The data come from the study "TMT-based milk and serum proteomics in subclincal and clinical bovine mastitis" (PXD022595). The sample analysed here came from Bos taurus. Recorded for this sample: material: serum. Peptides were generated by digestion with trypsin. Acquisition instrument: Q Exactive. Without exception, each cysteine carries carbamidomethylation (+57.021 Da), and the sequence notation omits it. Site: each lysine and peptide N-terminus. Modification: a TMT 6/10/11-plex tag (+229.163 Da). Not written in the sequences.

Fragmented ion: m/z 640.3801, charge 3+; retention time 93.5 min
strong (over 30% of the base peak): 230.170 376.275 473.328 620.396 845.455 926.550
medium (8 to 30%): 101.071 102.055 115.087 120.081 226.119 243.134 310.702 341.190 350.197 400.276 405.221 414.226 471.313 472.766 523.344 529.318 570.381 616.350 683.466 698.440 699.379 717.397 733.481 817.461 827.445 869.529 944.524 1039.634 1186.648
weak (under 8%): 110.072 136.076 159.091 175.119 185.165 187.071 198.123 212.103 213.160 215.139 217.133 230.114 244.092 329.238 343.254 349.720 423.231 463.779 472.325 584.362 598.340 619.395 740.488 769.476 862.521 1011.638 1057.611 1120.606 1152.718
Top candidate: VAESTQVLELPFK, 99%
PTMs: only the fixed ones | Chemical formula: C83[13C]8H149N17[15N]2O25 | Monoisotopic mass: 1918.1181 Da | Error: +0.2 ppm | Bonds covered: 12 of 12 | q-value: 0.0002 | Protein match: Antithrombin-III (SERPINC1, P41361) | Precursor neutral mass: 1918.118 Da | Order taken from the database: none
Annotation: y1 +K (376.275) | y2 +F (523.344) | y3 +P (620.396) | y3^2 (310.702) | y4 +L (733.481) | y5 +E (862.521) | b1 +V (329.238) | b2 +A (400.276) | b3 +E (529.318) | b4 +S (616.350) | b5 +T (717.397) | b6 +Q (845.455) | b7 +V (944.524) | b8 +L (1057.611) | b9 +E (1186.648) | b4-H2O (598.340) | b6-H2O (827.445) | a6 (817.461) | int VL-CO (185.165) | int TQ-H2O (212.103) | int VL (213.160) | int LE-CO (215.139) | int TQ (230.114) | int LE (243.134) | immonium Q (101.071) | immonium E (102.055) | immonium F (120.081) | intact tag (230.170)
Probable second peptide in the scan: LQVLGEGLLAPQPK [z=3] - b2 (471.313) | y2 (473.328) | b3 (570.381) | b4 (683.466) | y4 (698.440) | b5 (740.488) | y5 (769.476) | b6 (869.529) | b7 (926.550) | b8 (1039.634) | b9 (1152.718)